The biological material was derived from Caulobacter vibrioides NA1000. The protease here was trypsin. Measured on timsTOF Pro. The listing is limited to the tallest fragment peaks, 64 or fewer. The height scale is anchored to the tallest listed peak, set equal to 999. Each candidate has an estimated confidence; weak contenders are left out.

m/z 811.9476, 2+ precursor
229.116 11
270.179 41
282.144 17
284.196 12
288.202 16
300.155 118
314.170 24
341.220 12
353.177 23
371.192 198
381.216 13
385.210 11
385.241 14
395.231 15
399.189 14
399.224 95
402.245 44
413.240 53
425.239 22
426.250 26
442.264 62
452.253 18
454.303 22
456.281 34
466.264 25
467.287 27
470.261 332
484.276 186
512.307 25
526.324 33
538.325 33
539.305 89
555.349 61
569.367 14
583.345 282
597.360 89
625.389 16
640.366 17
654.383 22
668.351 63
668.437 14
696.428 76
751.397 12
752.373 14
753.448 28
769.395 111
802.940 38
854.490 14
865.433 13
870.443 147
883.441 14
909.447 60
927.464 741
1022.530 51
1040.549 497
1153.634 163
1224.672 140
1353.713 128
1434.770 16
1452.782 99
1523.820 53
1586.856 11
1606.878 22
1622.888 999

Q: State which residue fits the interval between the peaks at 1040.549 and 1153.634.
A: The spacing comes out at 113.085. That corresponds to leucine or isoleucine (L/I), residue mass 113.084.

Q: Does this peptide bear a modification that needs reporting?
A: No, nothing to report.

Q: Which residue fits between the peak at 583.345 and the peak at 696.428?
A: gap=113.083; residue=leucine or isoleucine (L/I); residue mass=113.084

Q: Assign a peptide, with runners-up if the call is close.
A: VAVEAILGTTEHNIR
Conf.: very strong

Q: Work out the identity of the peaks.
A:
mz,ion
288.202,y2
402.245,y3
539.305,y4
668.351,y5
769.395,y6
870.443,y7
927.464,y8
1040.549,y9
1153.634,y10
1224.672,y11
1353.713,y12
1452.782,y13
1523.820,y14
270.179,b3
399.224,b4
470.261,b5
583.345,b6
696.428,b7
753.448,b8
752.373,y6-NH3
909.447,y8-H2O
1022.530,y9-H2O
1434.770,y13-H2O
381.216,b4-H2O
452.253,b5-H2O
442.264,a5
555.349,a6
668.437,a7
802.940,p-H2O 2+
1622.888,p
282.144,internal AVE-H2O
284.196,internal ILG
300.155,internal AVE
314.170,internal EAI
371.192,internal AVEA
413.240,internal VEAI

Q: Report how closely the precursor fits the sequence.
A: The error is +1.2 ppm relative to the theoretical m/z of 811.9467.

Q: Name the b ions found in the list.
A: b3, b4, b5, b6, b7 and b8.

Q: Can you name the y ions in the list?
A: y2, y3, y4, y5, y6, y7, y8, y9, y10, y11, y12, y13 and y14.

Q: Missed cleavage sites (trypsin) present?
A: Zero.